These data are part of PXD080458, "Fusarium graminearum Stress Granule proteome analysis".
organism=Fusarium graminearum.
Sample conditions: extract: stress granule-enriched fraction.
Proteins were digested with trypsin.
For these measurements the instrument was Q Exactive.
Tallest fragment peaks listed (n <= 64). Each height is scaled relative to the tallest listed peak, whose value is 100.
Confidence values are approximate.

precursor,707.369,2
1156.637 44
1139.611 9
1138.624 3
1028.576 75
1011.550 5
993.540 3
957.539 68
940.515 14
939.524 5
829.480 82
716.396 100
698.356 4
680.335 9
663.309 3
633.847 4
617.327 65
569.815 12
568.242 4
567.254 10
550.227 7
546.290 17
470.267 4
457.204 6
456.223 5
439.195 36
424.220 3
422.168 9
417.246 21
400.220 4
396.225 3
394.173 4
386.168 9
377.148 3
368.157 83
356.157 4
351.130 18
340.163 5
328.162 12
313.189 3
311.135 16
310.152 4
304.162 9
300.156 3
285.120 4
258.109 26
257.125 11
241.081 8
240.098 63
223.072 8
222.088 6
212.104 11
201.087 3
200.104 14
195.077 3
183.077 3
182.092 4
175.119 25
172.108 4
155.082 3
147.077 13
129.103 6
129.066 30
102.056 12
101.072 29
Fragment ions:
175.12 y1
304.16 y2
417.25 y3
546.29 y4
617.33 y5
716.40 y6
829.48 y7
957.54 y8
1028.58 y9
1156.64 y10
258.11 b2
386.17 b3
457.20 b4
400.22 y3-NH3
939.52 y8-H2O
940.52 y8-NH3
470.27 y8-H2O++
1011.55 y9-NH3
1138.62 y10-H2O
1139.61 y10-NH3
569.82 y10-H2O++
633.85 y11-H2O++
240.10 b2-H2O
241.08 b2-NH3
368.16 b3-H2O
439.20 b4-H2O
567.25 b5-H2O
568.24 b5-NH3
680.34 b6-H2O
102.06 a1
172.11 int(QA-CO)
183.08 int(AE-H2O)
200.10 int(QA)
201.09 int(AE)
257.13 int(QQ)
300.16 int(VAE)
313.19 int(AQI)
328.16 int(QQA)
456.22 int(QQAQ)
101.07 imm Q
Assignment: EQQAQIVAELER
Reliability: confident
Modified residues: none
Cleavages seen: 10 of 11
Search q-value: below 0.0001
Observed mass: 1412.723 Da
Residues whose order the peaks leave open: E1-Q2